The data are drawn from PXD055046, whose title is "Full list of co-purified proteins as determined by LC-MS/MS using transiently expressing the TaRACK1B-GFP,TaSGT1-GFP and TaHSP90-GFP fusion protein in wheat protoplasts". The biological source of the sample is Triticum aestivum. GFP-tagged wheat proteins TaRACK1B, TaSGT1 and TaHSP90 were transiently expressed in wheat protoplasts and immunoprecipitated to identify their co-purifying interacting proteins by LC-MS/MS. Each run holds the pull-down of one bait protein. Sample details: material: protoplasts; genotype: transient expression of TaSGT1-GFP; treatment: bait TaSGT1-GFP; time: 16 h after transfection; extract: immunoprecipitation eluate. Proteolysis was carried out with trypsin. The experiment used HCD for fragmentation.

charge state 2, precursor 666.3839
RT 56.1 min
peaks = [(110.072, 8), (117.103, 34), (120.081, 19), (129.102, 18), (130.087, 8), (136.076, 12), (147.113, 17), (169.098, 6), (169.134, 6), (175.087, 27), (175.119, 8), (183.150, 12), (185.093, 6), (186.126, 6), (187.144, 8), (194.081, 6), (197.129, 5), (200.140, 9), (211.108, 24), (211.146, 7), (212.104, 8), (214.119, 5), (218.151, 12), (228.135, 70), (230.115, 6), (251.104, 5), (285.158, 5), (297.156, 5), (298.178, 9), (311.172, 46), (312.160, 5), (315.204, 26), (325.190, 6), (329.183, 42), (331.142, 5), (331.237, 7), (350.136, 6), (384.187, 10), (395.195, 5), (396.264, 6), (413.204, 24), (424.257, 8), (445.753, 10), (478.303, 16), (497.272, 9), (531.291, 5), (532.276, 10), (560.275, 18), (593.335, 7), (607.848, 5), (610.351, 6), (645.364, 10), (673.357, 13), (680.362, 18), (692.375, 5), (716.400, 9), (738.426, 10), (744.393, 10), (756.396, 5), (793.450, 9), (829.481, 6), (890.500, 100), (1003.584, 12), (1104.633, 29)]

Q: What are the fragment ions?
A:
120.081 → Imm-F
129.102 → y1-H2O
130.087 → y1-NH3
147.113 → y1
183.150 → int(LP-CO)
200.140 → a2
211.108 → b2-NH3
211.146 → int(LP)
212.104 → int(QT-H2O)
218.151 → y2
228.135 → b2
230.115 → int(QT)
298.178 → int(PLS)
311.172 → b3-H2O
312.160 → b3-NH3
329.183 → b3
331.237 → y3
350.136 → int(SDF)
413.204 → int(PLSD)
424.257 → b4-H2O
445.753 → y8²⁺
478.303 → y4
560.275 → int(PLSDF)
593.335 → y5
607.848 → y11-H2O²⁺
673.357 → int(PLSDFL)
680.362 → y6
793.450 → y7
890.500 → y8
1003.584 → y9
1104.633 → y10

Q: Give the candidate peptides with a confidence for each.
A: VQTLPLSDFLAK
Confidence: 99%

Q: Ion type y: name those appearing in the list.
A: y1, y2, y3, y4, y5, y6, y7, y8, y9 and y10.

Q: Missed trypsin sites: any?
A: No missed sites.

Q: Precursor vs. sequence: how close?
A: The m/z should be 666.3821 in theory, so the error is +2.7 ppm.

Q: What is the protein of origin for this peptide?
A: NAD(P)-binding domain-containing protein (LOC123070463, A0A9R1FK39), residues 233 to 244.